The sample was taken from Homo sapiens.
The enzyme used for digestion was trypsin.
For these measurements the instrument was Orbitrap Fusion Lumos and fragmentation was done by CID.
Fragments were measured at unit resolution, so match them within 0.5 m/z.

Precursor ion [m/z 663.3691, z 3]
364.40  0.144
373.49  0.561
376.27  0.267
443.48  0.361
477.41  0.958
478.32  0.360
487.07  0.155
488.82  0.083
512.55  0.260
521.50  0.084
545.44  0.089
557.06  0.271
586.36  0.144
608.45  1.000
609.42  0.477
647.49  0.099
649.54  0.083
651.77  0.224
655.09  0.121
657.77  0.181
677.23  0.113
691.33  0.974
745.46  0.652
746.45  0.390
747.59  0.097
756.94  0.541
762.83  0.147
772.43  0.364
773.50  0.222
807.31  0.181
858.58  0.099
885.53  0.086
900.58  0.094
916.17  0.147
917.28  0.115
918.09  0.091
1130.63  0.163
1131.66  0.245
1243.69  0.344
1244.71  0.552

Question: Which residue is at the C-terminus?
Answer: K, that is, lysine.

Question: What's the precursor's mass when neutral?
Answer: The neutral mass is 1987.085 Da, from (m/z − 1.00728) × 3.

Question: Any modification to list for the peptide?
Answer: Yes, this peptide has a TMT 6/10/11-plex tag on the N-terminus and a TMT 6/10/11-plex tag on K14.

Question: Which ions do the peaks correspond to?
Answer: y4++ = 373.49; y1 = 376.27; b6++ or y10-H2O+++ = 443.48; y2 = 477.41; y2 M+1 = 478.32; b7++ = 487.07; b8-H2O++ = 521.50; b9-H2O++ = 557.06; b3 = 586.36; y3 = 608.45; y3 M+1 = 609.42; precursor-H2O+++ = 657.77; b11++ = 691.33; y4 = 745.46; y4 M+1 = 746.45; b5 = 772.43; b5 M+1 = 773.50; b13++ = 807.31; y5 = 858.58; b6 = 885.53; b9 = 1130.63; b10 = 1243.69

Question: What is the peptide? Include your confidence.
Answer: (tmt)-NIEGELSSAIHMTK(tmt), 99%

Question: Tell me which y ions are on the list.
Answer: y1, y2, y3, y4 and y5.

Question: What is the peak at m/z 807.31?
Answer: m/z 807.31, ion b13++, the first 13 residues (NIEGELSSAIHMT), charge 2+.

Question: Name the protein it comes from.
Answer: Bridge-like lipid transfer protein family member 3A (BLTP3A, Q6BDS2), residues 1013 to 1026.